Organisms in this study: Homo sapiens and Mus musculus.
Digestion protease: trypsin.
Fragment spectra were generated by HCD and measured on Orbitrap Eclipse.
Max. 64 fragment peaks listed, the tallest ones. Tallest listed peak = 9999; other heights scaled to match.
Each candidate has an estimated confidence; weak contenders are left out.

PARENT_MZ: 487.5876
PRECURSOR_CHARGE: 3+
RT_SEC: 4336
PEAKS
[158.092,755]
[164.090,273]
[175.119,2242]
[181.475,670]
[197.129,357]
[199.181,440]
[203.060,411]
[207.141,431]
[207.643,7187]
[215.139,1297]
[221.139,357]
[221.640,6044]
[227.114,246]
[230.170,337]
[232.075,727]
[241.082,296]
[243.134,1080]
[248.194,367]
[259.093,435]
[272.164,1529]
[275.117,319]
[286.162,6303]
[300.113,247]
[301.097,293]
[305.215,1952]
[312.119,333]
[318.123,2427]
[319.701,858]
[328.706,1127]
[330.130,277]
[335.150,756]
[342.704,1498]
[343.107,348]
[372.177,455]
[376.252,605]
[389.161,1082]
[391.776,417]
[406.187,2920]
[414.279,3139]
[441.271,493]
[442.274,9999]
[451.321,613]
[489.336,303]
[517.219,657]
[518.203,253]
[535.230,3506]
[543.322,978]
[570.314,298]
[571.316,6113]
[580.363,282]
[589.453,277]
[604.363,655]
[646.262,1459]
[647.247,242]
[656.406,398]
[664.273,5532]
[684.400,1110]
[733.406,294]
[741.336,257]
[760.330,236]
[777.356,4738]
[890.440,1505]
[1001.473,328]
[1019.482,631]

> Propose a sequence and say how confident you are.
(tmtpro)-HELLEEAC(cam)R
Chance of being right: 0.99

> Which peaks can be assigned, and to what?
175.119 [y(1) +R], 335.150 [y(2) +C(cam)], 406.187 [y(3) +A], 535.230 [y(4) +E], 664.273 [y(5) +E], 777.356 [y(6) +L], 890.440 [y(7) +L], 1019.482 [y(8) +E], 442.274 [b(1) +(tmtpro)-H], 221.640 [b(1)++], 571.316 [b(2) +E], 286.162 [b(2)++], 684.400 [b(3) +L], 342.704 [b(3)++], 158.092 [y(1)-NH3], 318.123 [y(2)-NH3], 389.161 [y(3)-NH3], 517.219 [y(4)-H2O], 518.203 [y(4)-NH3], 646.262 [y(5)-H2O], 647.247 [y(5)-NH3], 760.330 [y(6)-NH3], 1001.473 [y(8)-H2O], 414.279 [a(1)], 543.322 [a(2)], 656.406 [a(3)], 215.139 [int(EL-CO)], 232.075 [int(AC(cam))], 241.082 [int(EE-H2O)], 243.134 [int(EL)], 259.093 [int(EE)], 312.119 [int(EEA-H2O)], 330.130 [int(EEA)], 372.177 [int(LEE)], 305.215 [intact tag]

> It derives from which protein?
Liprin-alpha-3 (PPFIA3, O75145, Homo sapiens), residues 822 to 830; the same sequence is also encoded elsewhere (other genes: 1).

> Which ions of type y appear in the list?
y1, y2, y3, y4, y5, y6, y7 and y8.